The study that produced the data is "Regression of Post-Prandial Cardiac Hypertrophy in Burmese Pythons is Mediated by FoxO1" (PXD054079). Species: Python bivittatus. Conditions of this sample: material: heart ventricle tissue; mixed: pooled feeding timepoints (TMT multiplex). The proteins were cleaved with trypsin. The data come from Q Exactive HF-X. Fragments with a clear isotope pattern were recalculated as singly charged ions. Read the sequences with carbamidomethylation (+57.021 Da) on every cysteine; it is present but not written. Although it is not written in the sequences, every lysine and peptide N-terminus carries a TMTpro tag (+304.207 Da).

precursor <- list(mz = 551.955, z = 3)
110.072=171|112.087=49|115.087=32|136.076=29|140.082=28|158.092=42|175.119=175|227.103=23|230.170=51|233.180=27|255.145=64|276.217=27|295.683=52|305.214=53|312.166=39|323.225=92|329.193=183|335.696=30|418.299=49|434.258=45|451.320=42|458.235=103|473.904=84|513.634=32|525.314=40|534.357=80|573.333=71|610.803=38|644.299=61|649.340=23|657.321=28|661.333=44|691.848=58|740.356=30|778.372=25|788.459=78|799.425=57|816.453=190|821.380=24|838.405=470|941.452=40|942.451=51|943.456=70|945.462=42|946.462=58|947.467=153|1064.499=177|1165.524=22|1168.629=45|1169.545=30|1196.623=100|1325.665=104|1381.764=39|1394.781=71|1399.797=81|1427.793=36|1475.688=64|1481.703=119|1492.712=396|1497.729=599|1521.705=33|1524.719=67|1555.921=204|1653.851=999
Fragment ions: 112.087 [Imm-R-NH3]; 158.092 [y_1-NH3]; 175.119 [y_1]; 255.145 [y_2-NH3]; 295.683 [b_2++]; 305.214 [intact tag]; 312.166 [y_3-NH3]; 329.193 [y_3]; 335.696 [b_3-NH3++]; 434.258 [b_1]; 458.235 [y_4]; 573.333 [b_2-NH3]; 610.803 [y_11++]; 644.299 [y_6]; 691.848 [b_10++]; 788.459 [a_4]; 799.425 [b_4-NH3]; 816.453 [b_4]; 821.380 [y_8-NH3]; 838.405 [y_8]; 1064.499 [y_10]; 1168.629 [a_8]; 1196.623 [b_8]; 1325.665 [b_9]; 1653.851 [precursor]
Likeliest peptide: ERPEPPGEEGPR 0.99
Modifications: only the fixed ones
Monoisotopic mass: 1652.8443 Da
Intensity explained: 51%
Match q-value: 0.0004
Protein: Mediator of DNA damage checkpoint protein 1 (MDC1, A0A9F2RB59)
Location: 1068-1079
Protein's organism: Python bivittatus
Stretches of unproven order: P3-E4, G7-E8